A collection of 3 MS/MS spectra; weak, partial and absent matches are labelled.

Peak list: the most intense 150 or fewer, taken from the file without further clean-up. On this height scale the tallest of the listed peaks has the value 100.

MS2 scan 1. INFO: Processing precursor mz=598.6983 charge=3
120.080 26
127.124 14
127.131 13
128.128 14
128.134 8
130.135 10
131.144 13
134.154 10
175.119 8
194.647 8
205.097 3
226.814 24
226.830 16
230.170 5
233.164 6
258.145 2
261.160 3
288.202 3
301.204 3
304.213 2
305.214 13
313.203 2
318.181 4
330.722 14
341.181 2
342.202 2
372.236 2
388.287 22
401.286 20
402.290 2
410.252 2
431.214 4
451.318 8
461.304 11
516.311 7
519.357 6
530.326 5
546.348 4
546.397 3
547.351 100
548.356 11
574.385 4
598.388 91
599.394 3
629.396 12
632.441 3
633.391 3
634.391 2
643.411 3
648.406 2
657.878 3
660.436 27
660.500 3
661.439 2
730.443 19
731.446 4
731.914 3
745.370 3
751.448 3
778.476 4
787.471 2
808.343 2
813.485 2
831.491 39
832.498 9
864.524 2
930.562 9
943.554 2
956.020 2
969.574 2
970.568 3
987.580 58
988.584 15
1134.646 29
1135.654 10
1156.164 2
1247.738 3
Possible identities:
1) NK[TMTpro]LFGVTTLDIIR, 99%
Mods: a TMTpro tag on K2; Calculated monoisotopic mass: 1793.0736 Da; Bond coverage: 11 of 12; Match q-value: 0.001; Measured neutral mass: 1793.073 Da; Residues whose order the peaks leave open: N1-K2
Assignments: 175.119 [y1]; 288.202 [y2]; 401.286 [y3]; 516.311 [y4]; 629.396 [y5]; 730.443 [y6]; 831.491 [y7]; 930.562 [y8]; 987.580 [y9]; 1134.646 [y10]; 1247.738 [y11]; 547.351 [b2]; 660.436 [b3]; 330.722 [b3²⁺]; 864.524 [b5]; 813.485 [y7-H2O]; 969.574 [y9-H2O]; 530.326 [b2-NH3]; 643.411 [b3-NH3]; 519.357 [a2]; 632.441 [a3]; 205.097 [FG internal]; 233.164 [LF-CO internal]; 258.145 [GVT internal]; 261.160 [LF internal]; 318.181 [LFG internal]; 342.202 [LDI internal]; 431.214 [TTLD internal]; 120.080 [imm. F]; 305.214 [cleaved tag]; 127.124 [reporter]; 127.131 [reporter]; 128.128 [reporter]; 128.134 [reporter]; 130.135 [reporter]; 131.144 [reporter]; 134.154 [reporter]; 402.290 [y3 M+1]; 548.356 [b2 M+1]; 661.439 [b3 M+1]; 731.446 [y6 M+1]; 832.498 [y7 M+1]; 988.584 [y9 M+1]; 1135.654 [y10 M+1]

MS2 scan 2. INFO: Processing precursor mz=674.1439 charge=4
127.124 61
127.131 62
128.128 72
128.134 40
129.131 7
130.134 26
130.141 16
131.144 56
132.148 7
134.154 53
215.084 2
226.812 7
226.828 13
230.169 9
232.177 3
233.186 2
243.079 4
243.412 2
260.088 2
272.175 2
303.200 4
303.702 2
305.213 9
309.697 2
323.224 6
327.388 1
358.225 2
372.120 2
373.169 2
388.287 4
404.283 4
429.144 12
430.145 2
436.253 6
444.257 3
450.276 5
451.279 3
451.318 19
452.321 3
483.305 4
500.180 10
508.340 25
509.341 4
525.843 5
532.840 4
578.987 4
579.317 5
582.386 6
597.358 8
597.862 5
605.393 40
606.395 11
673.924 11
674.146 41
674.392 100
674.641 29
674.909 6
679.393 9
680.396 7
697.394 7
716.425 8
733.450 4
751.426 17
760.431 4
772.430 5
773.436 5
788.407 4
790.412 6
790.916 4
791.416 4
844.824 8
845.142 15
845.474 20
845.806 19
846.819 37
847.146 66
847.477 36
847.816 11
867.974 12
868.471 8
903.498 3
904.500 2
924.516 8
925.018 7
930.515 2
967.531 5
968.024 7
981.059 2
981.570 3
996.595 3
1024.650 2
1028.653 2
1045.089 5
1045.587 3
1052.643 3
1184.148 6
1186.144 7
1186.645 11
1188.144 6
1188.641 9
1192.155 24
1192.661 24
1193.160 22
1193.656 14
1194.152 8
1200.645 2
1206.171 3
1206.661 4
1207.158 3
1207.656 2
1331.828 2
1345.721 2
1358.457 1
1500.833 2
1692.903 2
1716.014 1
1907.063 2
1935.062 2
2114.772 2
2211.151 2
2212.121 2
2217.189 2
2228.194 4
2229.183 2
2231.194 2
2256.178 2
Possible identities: none found
Measured neutral mass: 2692.546 Da

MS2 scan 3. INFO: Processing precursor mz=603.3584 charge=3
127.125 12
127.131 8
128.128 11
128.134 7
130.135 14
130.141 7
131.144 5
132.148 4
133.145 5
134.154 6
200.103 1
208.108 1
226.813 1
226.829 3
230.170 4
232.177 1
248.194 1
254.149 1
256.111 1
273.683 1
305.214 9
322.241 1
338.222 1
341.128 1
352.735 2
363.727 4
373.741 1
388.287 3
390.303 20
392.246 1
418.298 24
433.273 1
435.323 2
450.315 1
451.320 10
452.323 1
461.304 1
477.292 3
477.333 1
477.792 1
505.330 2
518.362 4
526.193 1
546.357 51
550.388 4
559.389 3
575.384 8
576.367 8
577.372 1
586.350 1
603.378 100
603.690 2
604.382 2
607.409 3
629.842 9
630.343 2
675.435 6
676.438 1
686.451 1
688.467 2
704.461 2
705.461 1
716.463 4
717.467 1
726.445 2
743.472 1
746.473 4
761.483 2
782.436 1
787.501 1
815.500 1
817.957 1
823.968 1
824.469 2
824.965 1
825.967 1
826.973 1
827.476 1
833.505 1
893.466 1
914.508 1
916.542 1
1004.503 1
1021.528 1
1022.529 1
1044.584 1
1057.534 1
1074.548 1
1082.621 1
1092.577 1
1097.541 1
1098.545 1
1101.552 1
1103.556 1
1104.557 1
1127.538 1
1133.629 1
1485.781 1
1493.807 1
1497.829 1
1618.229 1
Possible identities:
1) [TMTpro]-SIAVAST[Dehydrated]MGPGVK[TMTpro], 80%
Measured neutral mass: 1807.053 Da
Assignments: 451.320 [y1]; 550.388 [y2]; 607.409 [y3]; 704.461 [y4]; 352.735 [y4²⁺]; 761.483 [y5]; 1133.629 [y9]; 392.246 [b1]; 505.330 [b2]; 576.367 [b3]; 675.435 [b4]; 746.473 [b5]; 833.505 [b6]; 916.542 [b7]; 686.451 [y4-H2O]; 1044.584 [y8-H2O]; 815.500 [b6-H2O]; 477.333 [a2]; 254.149 [PGV internal]; 305.214 [cleaved tag]; 127.125 [reporter]; 127.131 [reporter]; 128.128 [reporter]; 128.134 [reporter]; 130.135 [reporter]; 130.141 [reporter]; 131.144 [reporter]; 132.148 [reporter]; 133.145 [reporter]; 134.154 [reporter]; 452.323 [y1 M+1]; 577.372 [b3 M+1]; 676.438 [b4 M+1]; 705.461 [y4 M+1]

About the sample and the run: Digestion enzyme: trypsin. Instrument of acquisition: Orbitrap Fusion Lumos.